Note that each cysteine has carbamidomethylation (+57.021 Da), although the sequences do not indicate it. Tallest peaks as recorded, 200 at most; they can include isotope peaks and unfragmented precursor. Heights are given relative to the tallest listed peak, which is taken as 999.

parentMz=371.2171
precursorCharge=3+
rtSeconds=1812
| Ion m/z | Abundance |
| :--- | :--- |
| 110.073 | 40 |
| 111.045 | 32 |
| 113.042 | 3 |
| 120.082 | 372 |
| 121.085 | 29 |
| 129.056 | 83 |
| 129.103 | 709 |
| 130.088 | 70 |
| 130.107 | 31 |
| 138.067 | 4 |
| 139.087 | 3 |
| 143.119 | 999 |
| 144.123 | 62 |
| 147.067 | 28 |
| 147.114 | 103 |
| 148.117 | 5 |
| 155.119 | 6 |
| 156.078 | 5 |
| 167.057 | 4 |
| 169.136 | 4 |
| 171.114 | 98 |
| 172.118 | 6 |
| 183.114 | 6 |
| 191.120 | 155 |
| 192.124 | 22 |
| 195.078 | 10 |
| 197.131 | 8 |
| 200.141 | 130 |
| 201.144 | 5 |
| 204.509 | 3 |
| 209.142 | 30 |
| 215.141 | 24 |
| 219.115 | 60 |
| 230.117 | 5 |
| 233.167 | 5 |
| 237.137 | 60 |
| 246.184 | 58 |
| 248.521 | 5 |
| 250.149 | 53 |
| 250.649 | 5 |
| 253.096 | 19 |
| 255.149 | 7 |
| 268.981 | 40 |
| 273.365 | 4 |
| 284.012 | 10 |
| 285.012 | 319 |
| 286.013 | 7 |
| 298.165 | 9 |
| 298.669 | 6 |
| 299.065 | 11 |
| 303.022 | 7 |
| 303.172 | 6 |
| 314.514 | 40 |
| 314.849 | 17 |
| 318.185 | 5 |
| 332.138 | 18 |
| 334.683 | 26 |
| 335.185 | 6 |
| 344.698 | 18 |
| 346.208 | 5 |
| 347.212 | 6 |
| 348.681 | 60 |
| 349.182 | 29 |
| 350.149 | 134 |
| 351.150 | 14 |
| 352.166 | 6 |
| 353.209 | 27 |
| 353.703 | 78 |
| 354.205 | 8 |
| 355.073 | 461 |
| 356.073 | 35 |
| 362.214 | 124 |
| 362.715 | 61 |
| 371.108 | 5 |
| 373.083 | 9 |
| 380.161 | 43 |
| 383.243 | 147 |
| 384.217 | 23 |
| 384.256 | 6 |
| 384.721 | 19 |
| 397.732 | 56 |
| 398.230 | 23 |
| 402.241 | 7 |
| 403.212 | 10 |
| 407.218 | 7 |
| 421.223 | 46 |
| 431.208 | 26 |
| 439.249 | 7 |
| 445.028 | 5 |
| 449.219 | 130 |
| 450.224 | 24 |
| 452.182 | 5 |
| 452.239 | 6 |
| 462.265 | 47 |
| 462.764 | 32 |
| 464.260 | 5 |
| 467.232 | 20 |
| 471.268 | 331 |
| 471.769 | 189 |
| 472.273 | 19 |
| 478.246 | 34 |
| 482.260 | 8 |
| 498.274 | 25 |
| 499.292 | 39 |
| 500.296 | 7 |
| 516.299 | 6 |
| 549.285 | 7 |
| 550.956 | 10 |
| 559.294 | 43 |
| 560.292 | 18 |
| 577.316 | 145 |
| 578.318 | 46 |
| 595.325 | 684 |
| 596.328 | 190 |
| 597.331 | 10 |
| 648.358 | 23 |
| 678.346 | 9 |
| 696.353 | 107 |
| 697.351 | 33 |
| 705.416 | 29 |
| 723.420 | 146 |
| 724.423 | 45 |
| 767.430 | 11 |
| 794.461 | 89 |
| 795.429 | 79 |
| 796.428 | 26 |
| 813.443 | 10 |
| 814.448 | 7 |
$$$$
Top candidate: GIFAKPDHVK
Estimated probability: 0.99
Modifications: none; Chemical formula: C52H82N14O13; Theoretical neutral mass: 1110.6186 Da; Precursor mass error: +9.8 ppm; Intensity explained: 75%; Cleavages seen: 8 of 9; Taxon: Homo sapiens; Precursor neutral mass: 1110.629 Da; Order taken from the database: G1-I2
Annotated peaks: H immonium at 110.073, F immonium at 120.082, F immonium isotope at 121.085, y1-18 at 129.103, y1-17 at 130.088, y1-18 isotope at 130.107, a2 at 143.119, a2 isotope at 144.123, y1 at 147.114, y1 isotope at 148.117, b2 at 171.114, b2 isotope at 172.118, internal FA-28 at 191.120, internal FA-28 isotope at 192.124, internal AK at 200.141, internal AK isotope at 201.144, internal HV-28 at 209.142, internal FA at 219.115, internal HV at 237.137, y2 at 246.184, internal DH at 253.096, y5^2 at 298.165, y5^2 isotope at 298.669, y8^3 at 314.514, y8^3 isotope at 314.849, b3 at 318.185, internal FAK at 347.212, internal PDH at 350.149, internal PDH isotope at 351.150, internal DHV at 352.166, y6-18^2 at 353.209, y6-17^2 at 353.703, y6-17^2 isotope at 354.205, y6^2 at 362.214, y6^2 isotope at 362.715, y3 at 383.243, y7^2 at 397.732, y7^2 isotope at 398.230, internal PDHV at 449.219, internal PDHV isotope at 450.224, y8-18^2 at 462.265, y8-18^2 isotope at 462.764, y8^2 at 471.268, y8^2 isotope at 471.769, y8^2 2nd isotope at 472.273, internal KPDH at 478.246, y4 at 498.274, y5-18 at 577.316, y5-18 isotope at 578.318, y5 at 595.325, y5 isotope at 596.328, y5 2nd isotope at 597.331, y6-18 at 705.416, y6 at 723.420, y6 isotope at 724.423, y7 at 794.461

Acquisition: The sample was taken from Homo sapiens. Which fragmentation method? HCD.